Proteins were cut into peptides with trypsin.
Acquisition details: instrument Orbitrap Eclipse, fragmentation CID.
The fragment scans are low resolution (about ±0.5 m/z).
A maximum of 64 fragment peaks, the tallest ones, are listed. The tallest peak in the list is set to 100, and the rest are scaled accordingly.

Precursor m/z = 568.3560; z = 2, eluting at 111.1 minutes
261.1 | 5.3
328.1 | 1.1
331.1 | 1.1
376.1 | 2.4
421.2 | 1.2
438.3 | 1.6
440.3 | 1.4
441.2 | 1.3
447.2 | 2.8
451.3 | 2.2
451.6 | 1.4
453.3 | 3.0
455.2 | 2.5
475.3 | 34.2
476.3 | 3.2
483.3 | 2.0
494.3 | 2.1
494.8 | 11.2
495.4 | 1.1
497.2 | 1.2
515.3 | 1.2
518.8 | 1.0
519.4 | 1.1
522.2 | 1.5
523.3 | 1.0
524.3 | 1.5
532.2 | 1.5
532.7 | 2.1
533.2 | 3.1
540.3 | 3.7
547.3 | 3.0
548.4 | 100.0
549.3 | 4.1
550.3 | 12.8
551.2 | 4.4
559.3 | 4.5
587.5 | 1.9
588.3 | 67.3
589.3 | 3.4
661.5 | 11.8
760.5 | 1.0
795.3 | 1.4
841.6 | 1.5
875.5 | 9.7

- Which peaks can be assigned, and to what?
  451.3 y4, 548.4 y5 +P, 661.5 y6 +L, 376.1 b1 +(+304.21)-A, 475.3 b2 +V, 588.3 b3 +L, 447.2 a2, 559.3 prec-H2O^2+, 476.3 b2 isotope, 549.3 y5 isotope, 589.3 b3 isotope

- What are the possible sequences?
  (+304.21)-AVLPVGLY, 0.98

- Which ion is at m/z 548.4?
  The peak at m/z 548.4 is the ion y5, which here means the last 5 residues (PVGLY), charge 1+.

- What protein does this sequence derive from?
  Flavin-dependent thymidylate synthase (thyX, A0A291QGQ0), residues 174 to 181.